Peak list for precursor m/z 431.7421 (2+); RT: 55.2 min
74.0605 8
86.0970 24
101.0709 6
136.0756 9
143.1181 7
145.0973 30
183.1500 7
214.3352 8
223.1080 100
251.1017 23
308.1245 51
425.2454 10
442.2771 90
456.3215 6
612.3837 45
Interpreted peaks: y4 442.2771 | y6 612.3837 | b2 251.1017 | b3 308.1245 | y4-NH3 425.2454 | a2 223.1080 | L/I immonium 86.0970 | Y immonium 136.0756
Best candidate: SYGIPIGR
Confidence: fairly high, 90%
Not ruled out: none close
Mods: none
Formula: C39H63N11O11
Calculated monoisotopic mass: 861.4709 Da
Precursor mass error: -1.4 ppm
Observed mass: 861.470 Da
Order taken from the database: S1-Y2, P5-R8

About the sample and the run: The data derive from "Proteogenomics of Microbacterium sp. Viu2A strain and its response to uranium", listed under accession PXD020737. Sample from Microbacterium sp. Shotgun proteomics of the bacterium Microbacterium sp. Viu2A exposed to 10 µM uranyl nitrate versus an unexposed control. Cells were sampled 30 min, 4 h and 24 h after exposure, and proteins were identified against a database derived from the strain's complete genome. Conditions of this sample: strain: Viu2A. Protein cleavage by trypsin. Source instrument: Q Exactive HF.